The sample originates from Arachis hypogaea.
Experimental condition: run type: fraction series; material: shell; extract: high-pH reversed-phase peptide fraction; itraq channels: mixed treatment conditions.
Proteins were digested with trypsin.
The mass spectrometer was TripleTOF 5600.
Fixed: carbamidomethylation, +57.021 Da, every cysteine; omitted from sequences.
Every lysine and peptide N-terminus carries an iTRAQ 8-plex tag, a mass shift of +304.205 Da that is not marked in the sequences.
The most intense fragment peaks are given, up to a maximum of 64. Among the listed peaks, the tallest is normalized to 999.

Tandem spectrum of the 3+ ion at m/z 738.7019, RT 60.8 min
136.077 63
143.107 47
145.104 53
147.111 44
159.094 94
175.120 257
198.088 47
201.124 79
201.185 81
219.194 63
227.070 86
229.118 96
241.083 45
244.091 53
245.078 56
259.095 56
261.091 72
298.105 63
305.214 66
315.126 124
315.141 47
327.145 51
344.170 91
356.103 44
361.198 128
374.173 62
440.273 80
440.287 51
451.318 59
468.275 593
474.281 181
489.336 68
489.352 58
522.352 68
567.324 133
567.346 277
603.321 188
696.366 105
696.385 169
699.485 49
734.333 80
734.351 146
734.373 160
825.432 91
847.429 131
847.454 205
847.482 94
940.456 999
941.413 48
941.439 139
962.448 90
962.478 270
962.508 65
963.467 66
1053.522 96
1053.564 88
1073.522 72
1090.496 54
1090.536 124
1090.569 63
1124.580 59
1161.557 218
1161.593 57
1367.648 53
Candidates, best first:
1) YVEEDIAQDLMELWR: high
Modifications: only the fixed ones
Calculated mass: 2213.0981 Da
Precursor error: -6.4 ppm
Intensity explained: 65%
Residues the ladder does not order: none
Fragment ions:
136.08 → immonium Y
159.09 → immonium W
175.12 → y1
201.12 → int(VE-CO)
229.12 → int(VE)
244.09 → int(QD)
245.08 → int(ED)
261.09 → int(ME)
305.21 → tag ion
344.17 → y2-NH3
361.20 → y2
374.17 → int(LME)
440.29 → a1
468.28 → b1
474.28 → y3
567.35 → b2
603.32 → y4
696.39 → b3
734.37 → y5
825.43 → b4
847.45 → y6
940.46 → b5
962.48 → y7
1053.52 → b6
1073.52 → y8-NH3
1090.54 → y8
1124.58 → b7
1161.56 → y9
1367.65 → b9